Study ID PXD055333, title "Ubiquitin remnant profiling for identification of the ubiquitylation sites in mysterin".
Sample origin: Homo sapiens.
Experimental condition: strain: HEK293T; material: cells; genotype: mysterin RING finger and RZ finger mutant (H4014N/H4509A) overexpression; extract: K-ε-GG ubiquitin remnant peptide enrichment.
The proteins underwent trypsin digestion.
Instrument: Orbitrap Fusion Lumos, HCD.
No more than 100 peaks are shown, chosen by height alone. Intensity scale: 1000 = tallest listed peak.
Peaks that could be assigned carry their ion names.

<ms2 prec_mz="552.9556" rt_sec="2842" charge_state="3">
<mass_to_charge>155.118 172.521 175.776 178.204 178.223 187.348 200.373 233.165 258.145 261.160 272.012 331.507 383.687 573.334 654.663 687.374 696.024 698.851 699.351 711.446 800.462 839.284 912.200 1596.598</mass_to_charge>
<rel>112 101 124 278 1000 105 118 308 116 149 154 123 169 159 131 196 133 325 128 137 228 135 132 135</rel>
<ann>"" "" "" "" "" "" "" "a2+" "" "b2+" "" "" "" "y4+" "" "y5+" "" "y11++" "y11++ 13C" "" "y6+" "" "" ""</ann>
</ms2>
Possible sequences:
#1 LFAEC[+57.0215]HVINPSK[+114.0429]K, good
Chemical formula: C73H117N21O21S
Calculated mass: 1655.8454 Da
Bond coverage: 4 of 12
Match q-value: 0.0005
Protein match: E3 ubiquitin-protein ligase ARIH1 (ARIH1, Q9Y4X5)
Location: 157-169
Order taken from the database: L1-F2, A3-V7, P10-K13